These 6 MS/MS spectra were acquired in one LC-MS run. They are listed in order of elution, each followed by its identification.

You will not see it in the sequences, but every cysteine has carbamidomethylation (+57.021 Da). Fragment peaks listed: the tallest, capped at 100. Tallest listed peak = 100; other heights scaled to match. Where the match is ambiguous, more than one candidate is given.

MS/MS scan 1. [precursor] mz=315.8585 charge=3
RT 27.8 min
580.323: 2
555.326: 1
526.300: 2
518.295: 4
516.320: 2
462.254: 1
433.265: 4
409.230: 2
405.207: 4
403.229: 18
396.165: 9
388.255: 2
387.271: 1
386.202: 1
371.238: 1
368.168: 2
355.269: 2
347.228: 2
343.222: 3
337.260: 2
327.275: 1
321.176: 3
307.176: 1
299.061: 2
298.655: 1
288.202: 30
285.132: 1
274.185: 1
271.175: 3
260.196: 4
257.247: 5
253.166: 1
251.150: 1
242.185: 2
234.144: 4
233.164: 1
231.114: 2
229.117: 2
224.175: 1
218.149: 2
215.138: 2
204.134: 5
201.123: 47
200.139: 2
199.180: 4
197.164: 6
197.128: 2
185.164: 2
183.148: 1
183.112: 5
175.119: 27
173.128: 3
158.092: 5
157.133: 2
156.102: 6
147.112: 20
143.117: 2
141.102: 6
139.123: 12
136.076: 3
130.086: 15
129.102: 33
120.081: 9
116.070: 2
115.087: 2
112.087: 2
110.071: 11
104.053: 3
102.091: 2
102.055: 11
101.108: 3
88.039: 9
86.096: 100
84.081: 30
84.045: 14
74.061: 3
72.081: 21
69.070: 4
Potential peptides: {"KILEDSLK": 0.99}
Mods: none; Precursor error: -0.6 ppm; Explained intensity: 45%; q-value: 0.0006; Organism: Schistosoma mansoni; Precursor neutral mass: 944.554 Da
Peak annotations:
y(1) 2+ 74.061
Imm-E-H2O 84.045
Imm-K-NH3 84.081
Imm-L/I 86.096
Imm-D 88.039
a(1) 101.108
Imm-E 102.055
y(1)-H2O 129.102
y(1)-NH3 130.086
y(1) 147.112
b(2)-H2O 224.175
b(4)-NH3 2+ 234.144
b(2) 242.185
y(2) 260.196
a(3) 327.275
b(3)-H2O 337.260
y(3) 347.228
b(3) 355.269
y(4) 462.254

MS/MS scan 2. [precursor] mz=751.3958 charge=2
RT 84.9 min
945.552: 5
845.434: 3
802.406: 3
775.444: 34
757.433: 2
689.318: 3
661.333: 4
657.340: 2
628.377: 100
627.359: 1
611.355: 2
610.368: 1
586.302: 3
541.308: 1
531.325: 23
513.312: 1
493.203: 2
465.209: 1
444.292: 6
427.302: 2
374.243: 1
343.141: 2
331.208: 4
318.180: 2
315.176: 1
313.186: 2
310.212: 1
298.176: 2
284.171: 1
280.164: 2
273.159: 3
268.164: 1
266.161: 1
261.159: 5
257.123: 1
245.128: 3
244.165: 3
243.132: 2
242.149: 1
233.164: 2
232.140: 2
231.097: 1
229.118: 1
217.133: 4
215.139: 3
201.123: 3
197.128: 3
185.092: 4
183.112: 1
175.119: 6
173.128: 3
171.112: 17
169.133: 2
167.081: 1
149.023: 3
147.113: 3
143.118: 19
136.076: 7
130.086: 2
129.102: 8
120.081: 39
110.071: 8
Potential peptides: {"QLVEVNYLCVHK": 0.90}
Mods: only the fixed ones; Precursor error: +0.8 ppm; Explained intensity: 9%; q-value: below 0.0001; Organism: Schistosoma mansoni; Precursor neutral mass: 1500.777 Da
Peak annotations:
Imm-H 110.071
y(1)-H2O 129.102
y(1)-NH3 130.086
Imm-Y 136.076
y(1) 147.113
b(2) 242.149
y(2)-H2O 266.161
y(2) 284.171
y(6)-NH3 802.406

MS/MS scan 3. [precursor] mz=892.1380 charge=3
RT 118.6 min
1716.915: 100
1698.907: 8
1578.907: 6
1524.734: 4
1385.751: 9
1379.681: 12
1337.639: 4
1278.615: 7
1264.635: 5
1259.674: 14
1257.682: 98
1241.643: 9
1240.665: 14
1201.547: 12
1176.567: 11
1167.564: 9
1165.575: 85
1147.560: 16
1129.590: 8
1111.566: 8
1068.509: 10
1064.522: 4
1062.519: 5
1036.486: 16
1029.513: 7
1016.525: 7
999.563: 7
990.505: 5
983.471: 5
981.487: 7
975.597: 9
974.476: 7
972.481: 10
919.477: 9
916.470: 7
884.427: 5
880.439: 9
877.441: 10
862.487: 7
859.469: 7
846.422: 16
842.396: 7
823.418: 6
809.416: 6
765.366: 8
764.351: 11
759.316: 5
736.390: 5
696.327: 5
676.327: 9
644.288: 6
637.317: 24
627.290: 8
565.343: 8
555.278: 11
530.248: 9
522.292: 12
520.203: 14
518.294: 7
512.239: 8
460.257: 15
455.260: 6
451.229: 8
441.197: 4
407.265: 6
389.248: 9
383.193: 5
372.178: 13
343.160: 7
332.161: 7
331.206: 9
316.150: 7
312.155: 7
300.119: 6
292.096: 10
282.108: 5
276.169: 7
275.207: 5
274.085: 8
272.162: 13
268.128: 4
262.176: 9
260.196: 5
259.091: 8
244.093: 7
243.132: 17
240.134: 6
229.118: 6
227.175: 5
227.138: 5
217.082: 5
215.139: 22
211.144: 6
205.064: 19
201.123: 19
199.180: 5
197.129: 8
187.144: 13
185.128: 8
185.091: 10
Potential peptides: {"SALEELSLDPSFKPLQNSTVENKK": 0.98}
Mods: none; Precursor error: +2.3 ppm; Explained intensity: 31%; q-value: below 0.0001; Organism: Schistosoma mansoni; Precursor neutral mass: 2673.392 Da
Peak annotations:
b(3) 272.162
y(2) 275.207
internal DPS-H2O 282.108
internal DPS 300.119
internal SLD 316.150
internal VEN 343.160
b(4)-H2O 383.193
y(3) 389.248
y(8)-H2O 2+ 451.229
b(5)-H2O 512.239
y(4) 518.294
b(5) 530.248
y(16) 2+ 916.470
y(8) 919.477
y(18) 2+ 1016.525
b(19) 2+ 1029.513
y(11)-NH3 1240.665
y(11) 1257.682
b(23) 2+ 1264.635
y(12) 1385.751
y(15)-H2O 1698.907
y(15) 1716.915

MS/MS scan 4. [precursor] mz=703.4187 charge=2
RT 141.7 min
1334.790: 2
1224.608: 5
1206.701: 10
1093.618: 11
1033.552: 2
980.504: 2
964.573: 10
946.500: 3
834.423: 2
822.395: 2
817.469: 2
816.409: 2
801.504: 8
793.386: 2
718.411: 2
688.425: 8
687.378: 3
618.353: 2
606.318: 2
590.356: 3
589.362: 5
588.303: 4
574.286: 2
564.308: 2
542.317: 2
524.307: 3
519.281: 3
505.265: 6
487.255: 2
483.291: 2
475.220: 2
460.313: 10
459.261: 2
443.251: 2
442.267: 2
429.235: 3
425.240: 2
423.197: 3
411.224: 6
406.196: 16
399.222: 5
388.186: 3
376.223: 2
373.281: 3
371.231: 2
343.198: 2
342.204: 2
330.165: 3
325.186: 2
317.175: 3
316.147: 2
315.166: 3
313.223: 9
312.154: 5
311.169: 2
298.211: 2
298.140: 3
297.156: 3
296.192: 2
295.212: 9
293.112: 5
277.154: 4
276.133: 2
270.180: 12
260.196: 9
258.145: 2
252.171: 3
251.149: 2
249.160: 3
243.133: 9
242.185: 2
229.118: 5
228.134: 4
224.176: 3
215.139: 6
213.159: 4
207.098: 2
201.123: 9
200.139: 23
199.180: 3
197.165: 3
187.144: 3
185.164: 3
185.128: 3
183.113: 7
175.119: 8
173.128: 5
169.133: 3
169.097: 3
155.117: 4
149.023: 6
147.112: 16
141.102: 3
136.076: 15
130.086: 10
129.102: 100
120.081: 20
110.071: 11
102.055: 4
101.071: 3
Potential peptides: {"AKLEYLVESLIK": 0.99}
Mods: none; Precursor error: +0.0 ppm; Explained intensity: 60%; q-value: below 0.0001; Organism: Schistosoma mansoni; Precursor neutral mass: 1404.823 Da
Peak annotations:
Imm-E 102.055
y(1)-H2O 129.102
y(1)-NH3 130.086
Imm-Y 136.076
y(1) 147.112
b(2)-NH3 183.113
b(2) 200.139
y(2)-H2O 242.185
y(2) 260.196
b(3)-H2O 295.212
b(3)-NH3 296.192
internal VES-H2O 298.140
internal ESL-H2O 312.154
b(3) 313.223
internal VES 316.147
internal ESL 330.165
internal LVE 342.204
internal KLE 371.231
y(3) 373.281
internal YLV 376.223
internal LEY-H2O 388.186
internal LEY 406.196
b(4)-NH3 425.240
internal LVES 429.235
b(4) 442.267
internal ESLI 443.251
y(4) 460.313
internal EYLV 505.265
internal LEYL 519.281
b(5)-NH3 588.303
y(5) 589.362
y(6) 688.425
b(6) 718.411
y(7) 801.504
b(7) 817.469
y(8) 964.573
b(9) 1033.552
y(9) 1093.618
y(10) 1206.701
y(11) 1334.790

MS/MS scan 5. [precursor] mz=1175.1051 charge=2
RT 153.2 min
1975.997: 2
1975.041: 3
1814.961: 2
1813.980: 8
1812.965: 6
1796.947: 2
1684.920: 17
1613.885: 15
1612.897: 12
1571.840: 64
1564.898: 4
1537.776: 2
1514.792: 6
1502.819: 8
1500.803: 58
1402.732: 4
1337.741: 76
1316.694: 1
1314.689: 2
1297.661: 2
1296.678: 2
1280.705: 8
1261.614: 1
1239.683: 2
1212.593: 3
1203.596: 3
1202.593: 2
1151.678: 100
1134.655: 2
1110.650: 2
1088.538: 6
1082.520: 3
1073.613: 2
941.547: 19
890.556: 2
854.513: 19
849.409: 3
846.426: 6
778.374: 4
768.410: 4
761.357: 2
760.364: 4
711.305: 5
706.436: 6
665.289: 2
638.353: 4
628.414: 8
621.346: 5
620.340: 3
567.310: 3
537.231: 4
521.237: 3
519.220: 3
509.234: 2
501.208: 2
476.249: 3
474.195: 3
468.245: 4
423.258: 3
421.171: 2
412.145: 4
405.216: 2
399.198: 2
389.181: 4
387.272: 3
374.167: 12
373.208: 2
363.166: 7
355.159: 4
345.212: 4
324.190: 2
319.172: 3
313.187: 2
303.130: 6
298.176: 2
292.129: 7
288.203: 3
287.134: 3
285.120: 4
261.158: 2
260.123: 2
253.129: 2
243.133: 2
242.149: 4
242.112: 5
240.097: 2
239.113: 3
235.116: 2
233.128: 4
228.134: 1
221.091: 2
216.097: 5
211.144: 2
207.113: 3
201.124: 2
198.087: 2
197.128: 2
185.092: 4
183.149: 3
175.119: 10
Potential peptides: {"SSQAYQLAYGEPISPEQLVIR": 0.98}
Mods: none; Precursor error: -2.4 ppm; Explained intensity: 69%; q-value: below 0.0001; Organism: Schistosoma mansoni; Precursor neutral mass: 2348.196 Da
Peak annotations:
y(1) 175.119
internal PI-CO 183.149
internal SP 185.092
internal SQ-H2O 198.087
internal IS 201.124
internal PI 211.144
internal SQ 216.097
internal YG 221.091
internal QL 242.149
b(3)-H2O 285.120
internal SQA 287.134
y(2) 288.203
internal YQ 292.129
internal PIS 298.176
b(3) 303.130
internal QLA 313.187
internal PEQ 355.159
internal QAY 363.166
b(4) 374.167
y(3) 387.272
internal YQL 405.216
internal AYGE 421.171
internal PEQL 468.245
internal AYQL 476.249
a(5) 509.234
b(5)-H2O 519.220
b(5) 537.231
internal PEQLV 567.310
y(5) 628.414
b(6) 665.289
b(7)-H2O 760.364
b(7) 778.374
b(8) 849.409
y(7) 854.513
y(8) 941.547
y(10)-NH3 1134.655
y(10) 1151.678
y(12) 1337.741
y(13) 1500.803
y(14) 1571.840
y(15) 1684.920

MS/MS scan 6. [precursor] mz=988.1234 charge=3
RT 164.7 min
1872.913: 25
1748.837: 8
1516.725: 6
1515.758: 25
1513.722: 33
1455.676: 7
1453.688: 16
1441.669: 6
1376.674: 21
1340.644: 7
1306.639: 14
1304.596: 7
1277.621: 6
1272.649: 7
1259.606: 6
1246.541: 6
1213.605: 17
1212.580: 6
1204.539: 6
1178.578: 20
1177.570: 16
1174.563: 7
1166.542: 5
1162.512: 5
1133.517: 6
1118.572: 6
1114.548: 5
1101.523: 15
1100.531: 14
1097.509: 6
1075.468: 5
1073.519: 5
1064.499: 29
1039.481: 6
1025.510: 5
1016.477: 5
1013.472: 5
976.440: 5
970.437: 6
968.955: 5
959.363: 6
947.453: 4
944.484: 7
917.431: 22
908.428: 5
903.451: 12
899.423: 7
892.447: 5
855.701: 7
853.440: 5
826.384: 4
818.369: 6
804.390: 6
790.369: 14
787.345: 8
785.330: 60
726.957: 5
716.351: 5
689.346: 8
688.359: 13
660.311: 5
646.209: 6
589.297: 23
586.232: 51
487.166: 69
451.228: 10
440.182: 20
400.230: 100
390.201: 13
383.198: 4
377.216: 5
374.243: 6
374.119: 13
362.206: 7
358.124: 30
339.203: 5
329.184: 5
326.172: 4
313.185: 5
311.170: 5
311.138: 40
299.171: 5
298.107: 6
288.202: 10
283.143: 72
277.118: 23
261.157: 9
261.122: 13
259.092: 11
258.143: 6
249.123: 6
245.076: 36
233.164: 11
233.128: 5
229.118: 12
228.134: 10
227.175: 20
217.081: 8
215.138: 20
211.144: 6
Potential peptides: {"YFEITDEQPYVHYINM[Oxidation]LTSSDPQR": 0.90}
Mods: oxidation on M16; Precursor error: -0.2 ppm; Explained intensity: 27%; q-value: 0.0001; Organism: Schistosoma mansoni; Precursor neutral mass: 2961.348 Da
Peak annotations:
a(2) 283.143
b(2) 311.138
internal FEI 390.201
y(3) 400.230
b(3) 440.182
internal PYVHY 660.311
y(7) 790.369
y(8) 903.451
y(16) 2+ 968.955
y(18) 2+ 1097.509
y(10)-CH4SO 1100.531
y(11)-H2O 1259.606
y(11) 1277.621
y(12)-CH4SO 1376.674
y(16)-CH4SO 1872.913

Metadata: Material from Schistosoma mansoni was analysed. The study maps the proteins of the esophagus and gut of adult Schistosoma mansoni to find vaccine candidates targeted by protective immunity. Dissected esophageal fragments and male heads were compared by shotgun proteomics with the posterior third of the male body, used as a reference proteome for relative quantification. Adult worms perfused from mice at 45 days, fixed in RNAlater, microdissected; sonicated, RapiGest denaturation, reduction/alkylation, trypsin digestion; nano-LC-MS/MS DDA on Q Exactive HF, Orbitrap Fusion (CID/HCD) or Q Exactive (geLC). Sample conditions: material: male head; time: adult, 45 days after mouse infection; sex: male. Digestion was done with trypsin.